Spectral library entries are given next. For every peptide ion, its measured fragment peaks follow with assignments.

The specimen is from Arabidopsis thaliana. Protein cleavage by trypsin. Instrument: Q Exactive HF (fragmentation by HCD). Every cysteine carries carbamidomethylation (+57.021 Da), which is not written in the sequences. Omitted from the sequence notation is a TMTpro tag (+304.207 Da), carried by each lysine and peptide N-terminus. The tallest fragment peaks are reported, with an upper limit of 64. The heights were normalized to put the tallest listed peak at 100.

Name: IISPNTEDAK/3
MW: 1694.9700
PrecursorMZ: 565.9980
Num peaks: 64
102.056 4 E immonium
112.088 2
120.081 3
136.076 4
156.113 2
157.097 2
158.093 3
159.077 2
167.082 3
168.077 3
169.134 4
175.119 22
184.108 2
185.093 3
197.129 6
203.103 4
212.103 13
213.088 3
216.098 2
230.171 12
231.098 3
232.177 3
268.129 2
271.177 7
288.202 3
295.140 7 internal-PNT-H2O
300.706 2
305.215 14 tag ion
310.213 2
313.151 3 internal-PNT
346.125 2 internal-TED
388.288 5
390.304 14 a1
397.171 2
418.299 37 b1
451.320 32 y1
467.298 7
484.325 100
498.803 4
503.388 2 a2
522.358 19 y2
531.383 27 b2
532.342 4
555.344 2
590.420 3 a3
600.404 14 b3-H2O
617.414 3
618.415 41 b3
637.384 20 y3
647.369 38
748.417 2 y4-H2O
766.427 4 y4
829.511 6 b5
843.489 4
867.475 2 y5
956.559 2
957.562 2
958.545 3
970.554 3
971.553 5
972.562 5
973.560 11
974.564 13
975.568 18
Conf.: very high